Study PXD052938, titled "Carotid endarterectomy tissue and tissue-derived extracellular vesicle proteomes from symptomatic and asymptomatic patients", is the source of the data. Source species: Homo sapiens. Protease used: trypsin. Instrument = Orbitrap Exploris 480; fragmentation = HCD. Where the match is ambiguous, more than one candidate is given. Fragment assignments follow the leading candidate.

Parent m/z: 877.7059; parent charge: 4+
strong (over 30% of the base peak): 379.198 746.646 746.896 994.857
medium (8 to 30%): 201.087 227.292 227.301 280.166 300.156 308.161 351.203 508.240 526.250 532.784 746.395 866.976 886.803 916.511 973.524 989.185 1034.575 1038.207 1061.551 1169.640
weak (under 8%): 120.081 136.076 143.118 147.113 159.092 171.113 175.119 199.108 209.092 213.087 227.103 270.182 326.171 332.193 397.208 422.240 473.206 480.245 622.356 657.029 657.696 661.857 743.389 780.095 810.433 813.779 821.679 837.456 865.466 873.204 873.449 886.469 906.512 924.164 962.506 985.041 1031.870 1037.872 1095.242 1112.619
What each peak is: y1 +R at 175.12 | y9 2+ at 532.78 | y14 2+ at 810.43 | y15 2+ +I at 866.98 | y16 2+ +V at 916.51 | y17 2+ +H at 985.04 | y17 3+ at 657.03 | y18 2+ +V at 1034.58 | y20 2+ +GV at 1112.62 | y21 2+ +N at 1169.64 | y21 3+ at 780.10 | y22 3+ +T at 813.78 | y23 3+ +A at 837.46 | y24 3+ +M(+15.99) at 886.47 | y25 3+ +I at 924.16 | y26 3+ +D at 962.51 | y27 3+ +P at 994.86 | y28 3+ +E at 1037.87 | y29 3+ +A at 1061.55 | b2 +EP at 227.10 | b3 +V at 326.17 | b4 +A at 397.21 | b5 +E at 526.25 | b2-H2O at 209.09 | b3-H2O at 308.16 | b4-H2O at 379.20 | b5-H2O at 508.24 | a2 at 199.11 | p-H2O 4+ at 873.20 | p-NH3 4+ at 873.45 | internal VA-CO at 143.12 | internal VA at 171.11 | internal AE at 201.09 | internal PD at 213.09 | internal VAE at 300.16 | internal PDIM(+15.99) at 473.21 | y24 3+ iso1 at 886.80 | y28 3+ iso1 at 1038.21
Possible identities:
  EPVAEPDIM(+15.99)ATNGVVHVITNVLQPPANRPQER, probability 0.99
Mods: oxidation on M9
Formula: C151H247N45O49S
Theoretical neutral mass: 3506.7940 Da
Mass error: +0.1 ppm
Matched intensity: 62%
Cleavages seen: 18 of 31
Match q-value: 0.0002
Neutral mass: 3506.794 Da
Order not fixed by the main ion series: E1-P2, G13-V14, T19-Q23, P24-E31